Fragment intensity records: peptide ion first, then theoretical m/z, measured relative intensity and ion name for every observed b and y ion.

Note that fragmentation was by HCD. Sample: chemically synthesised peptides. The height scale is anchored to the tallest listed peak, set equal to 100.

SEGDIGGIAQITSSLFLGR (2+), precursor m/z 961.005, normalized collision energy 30
217.082;16 <b2+>
232.140;28 <y2+>
345.224;27 <y3+>
389.130;47 <b4+>
492.293;15 <y4+>
880.489;66 <y8+>
993.573;64 <y9+>
1121.631;52 <y10+>
1192.668;100 <y11+>
1305.753;15 <y12+>
1362.774;24 <y13+>
1419.795;86 <y14+>

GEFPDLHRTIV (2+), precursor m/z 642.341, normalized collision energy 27
118.086;3 <y1+>
187.071;15 <b2+>
334.140;10 <b3+>
475.775;90 <y8++>
476.735;10 <b8++>
488.319;7 <y4+>
527.259;16 <b9++>
549.309;40 <y9++>
583.801;19 <b10++>
613.830;100 <y10++>
625.378;13 <y5+>
738.462;24 <y6+>
796.362;5 <b7+>
853.489;13 <y7+>
950.542;66 <y8+>
952.464;14 <b8+>
1097.610;11 <y9+>

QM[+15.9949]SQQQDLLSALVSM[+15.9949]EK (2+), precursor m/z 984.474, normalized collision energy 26
147.113;8 <y1+>
276.101;28 <b2+>
363.133;8 <b3+>
423.191;11 <y3+>
491.192;10 <b4+>
510.223;100 <y4+>
609.291;63 <y5+>
619.250;11 <b5+>
722.375;35 <y6+>
793.412;41 <y7+>
803.411;32 <y14++>
880.444;99 <y8+>
920.445;15 <y16++>
993.529;62 <y9+>
1088.504;11 <b9+>
1106.613;13 <y10+>
1221.640;46 <y11+>
1349.698;36 <y12+>

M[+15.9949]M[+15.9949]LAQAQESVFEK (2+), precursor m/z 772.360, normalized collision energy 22
147.113;15 <y1+>
276.155;22 <y2+>
295.078;97 <b2+>
408.162;70 <b3+>
423.224;65 <y3+>
479.199;67 <b4+>
522.292;13 <y4+>
607.258;40 <b5+>
609.324;29 <y5+>
625.325;4 <y11++>
678.295;23 <b6+>
698.842;5 <y12++>
738.367;28 <y6+>
806.354;14 <b7+>
866.425;41 <y7+>
935.396;13 <b8+>
937.463;79 <y8+>
1022.428;6 <b9+>
1065.521;88 <y9+>
1121.497;14 <b10+>
1136.558;100 <y10+>
1249.642;68 <y11+>
1268.565;9 <b11+>
1396.678;3 <y12+>
1397.608;8 <b12+>

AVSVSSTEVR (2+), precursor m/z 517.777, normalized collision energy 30
171.113;29 <b2+>
175.119;3 <y1+>
258.145;13 <b3+>
274.187;6 <y2+>
296.158;1 <y5++>
339.674;1 <y6++>
357.213;1 <b4+>
389.209;1 <y7++>
403.230;2 <y3+>
432.725;1 <y8++>
444.245;1 <b5+>
482.259;1 <y9++>
504.278;5 <y4+>
591.310;16 <y5+>
678.342;84 <y6+>
777.410;19 <y7+>
864.442;100 <y8+>
963.511;1 <y9+>